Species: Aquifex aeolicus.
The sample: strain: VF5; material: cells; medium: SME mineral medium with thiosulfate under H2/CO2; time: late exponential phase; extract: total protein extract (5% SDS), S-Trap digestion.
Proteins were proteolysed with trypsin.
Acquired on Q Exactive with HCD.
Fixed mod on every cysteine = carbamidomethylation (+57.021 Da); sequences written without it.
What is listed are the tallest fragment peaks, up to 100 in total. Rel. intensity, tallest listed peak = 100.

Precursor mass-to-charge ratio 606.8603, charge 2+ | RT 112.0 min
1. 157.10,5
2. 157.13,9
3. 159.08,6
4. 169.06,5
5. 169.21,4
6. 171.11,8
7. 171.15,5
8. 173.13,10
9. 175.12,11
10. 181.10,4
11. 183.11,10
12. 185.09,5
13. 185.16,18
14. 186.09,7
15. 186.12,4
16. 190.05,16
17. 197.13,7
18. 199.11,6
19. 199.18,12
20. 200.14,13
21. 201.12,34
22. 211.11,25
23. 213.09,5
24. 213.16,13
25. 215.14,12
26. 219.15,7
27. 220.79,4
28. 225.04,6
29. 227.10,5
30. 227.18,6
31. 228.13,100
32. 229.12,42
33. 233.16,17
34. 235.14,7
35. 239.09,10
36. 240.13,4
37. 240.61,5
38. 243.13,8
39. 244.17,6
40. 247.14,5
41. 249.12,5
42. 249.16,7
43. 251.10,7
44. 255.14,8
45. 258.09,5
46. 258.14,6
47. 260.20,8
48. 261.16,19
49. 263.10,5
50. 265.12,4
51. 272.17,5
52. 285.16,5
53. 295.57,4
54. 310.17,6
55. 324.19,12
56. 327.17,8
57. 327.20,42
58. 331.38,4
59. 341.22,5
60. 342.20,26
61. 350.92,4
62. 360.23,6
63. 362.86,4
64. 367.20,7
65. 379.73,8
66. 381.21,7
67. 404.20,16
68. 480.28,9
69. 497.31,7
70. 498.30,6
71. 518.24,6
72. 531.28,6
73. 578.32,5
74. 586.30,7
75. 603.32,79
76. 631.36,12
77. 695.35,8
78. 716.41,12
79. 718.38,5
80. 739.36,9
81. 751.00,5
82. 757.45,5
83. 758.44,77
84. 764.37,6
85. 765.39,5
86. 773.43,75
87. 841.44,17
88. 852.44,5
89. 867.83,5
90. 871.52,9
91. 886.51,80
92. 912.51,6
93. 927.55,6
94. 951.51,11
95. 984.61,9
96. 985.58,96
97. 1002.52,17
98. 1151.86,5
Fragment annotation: 175.12 (y1), 272.17 (y2), 603.32 (y5), 716.41 (y6), 773.43 (y7), 886.51 (y8), 985.58 (y9), 228.13 (b2), 327.20 (b3), 497.31 (b5), 255.14 (y2-NH3), 586.30 (y5-NH3), 211.11 (b2-NH3), 310.17 (b3-NH3), 480.28 (b5-NH3), 200.14 (a2), 171.11 (int. IG), 185.16 (int. VI-CO), 213.16 (int. VI)
Assignment: VQVIGIPYAPR (confidence 99%)
Modified residues: none
Elemental formula: C57H93N15O14
Theoretical neutral mass: 1211.7026 Da
Error: +2.8 ppm
Neutral mass: 1211.706 Da